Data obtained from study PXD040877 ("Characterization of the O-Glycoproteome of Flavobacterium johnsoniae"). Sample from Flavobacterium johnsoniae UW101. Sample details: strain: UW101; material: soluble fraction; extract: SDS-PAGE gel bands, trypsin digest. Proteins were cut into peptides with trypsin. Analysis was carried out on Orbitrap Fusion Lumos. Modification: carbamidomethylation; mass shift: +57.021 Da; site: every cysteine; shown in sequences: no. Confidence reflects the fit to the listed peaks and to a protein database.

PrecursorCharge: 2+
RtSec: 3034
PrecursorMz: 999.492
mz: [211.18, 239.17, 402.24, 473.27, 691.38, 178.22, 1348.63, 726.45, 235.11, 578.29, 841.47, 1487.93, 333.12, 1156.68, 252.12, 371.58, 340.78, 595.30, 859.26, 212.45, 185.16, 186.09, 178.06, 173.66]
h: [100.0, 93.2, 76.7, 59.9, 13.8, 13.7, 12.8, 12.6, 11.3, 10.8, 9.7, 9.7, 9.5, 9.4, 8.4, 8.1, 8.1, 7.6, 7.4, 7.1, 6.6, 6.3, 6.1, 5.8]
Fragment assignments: 578.29 is y5; 691.38 is y6 +L; 239.17 is b2 +(+26.02)-VI; 402.24 is b3 +Y; 473.27 is b4 +A; 726.45 is y7-CH4SO; 841.47 is y8-CH4SO; 1348.63 is y12-CH4SO; 211.18 is a2; 186.09 is internal NA; 235.11 is internal YA; 333.12 is internal M(+15.99)NA
Ranked matches:
- (+26.02)-VIYAIYNDDDVLM(+15.99)NAVK: about even, 40%
- something else: about even, 60%
Neutral mass: 1996.969 Da